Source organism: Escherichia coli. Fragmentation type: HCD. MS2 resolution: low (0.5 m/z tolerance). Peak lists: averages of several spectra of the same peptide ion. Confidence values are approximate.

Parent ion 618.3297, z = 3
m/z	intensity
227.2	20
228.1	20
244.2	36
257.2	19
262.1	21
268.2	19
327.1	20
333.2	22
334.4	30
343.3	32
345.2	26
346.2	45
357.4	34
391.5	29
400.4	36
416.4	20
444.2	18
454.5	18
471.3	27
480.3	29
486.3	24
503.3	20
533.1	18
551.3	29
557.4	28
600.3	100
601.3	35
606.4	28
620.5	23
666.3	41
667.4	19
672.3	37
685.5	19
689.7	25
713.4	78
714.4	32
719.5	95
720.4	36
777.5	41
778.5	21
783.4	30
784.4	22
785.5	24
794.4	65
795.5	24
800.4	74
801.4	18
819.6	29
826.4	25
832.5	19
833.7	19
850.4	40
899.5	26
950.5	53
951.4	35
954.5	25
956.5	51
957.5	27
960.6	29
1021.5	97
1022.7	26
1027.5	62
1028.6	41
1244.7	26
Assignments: y10 = 1021.5; b6 = 719.5; y7 = 794.4; y9 = 950.5; b3-17 = 346.2; y6 = 666.3; b6 iso1 = 720.4; y9 iso1 = 951.4; y5 = 551.3; b9 = 960.6; y4 = 480.3; b5 = 606.4; b3-18 = 345.2; y10 iso1 = 1022.7; y7 iso1 = 795.5; y3 = 333.2; y2 = 262.1; b7 = 832.5; y6 iso1 = 667.4
Suggested sequence: L(+6)DKDQLIAGVQDAFADK
Confidence in the match: 0.99
Mods: a heavy SILAC label on L1 | Monoisotopic mass: 1851.9674 Da | Species: Escherichia coli | Residues the ladder does not order: L1-Q5, D16-K17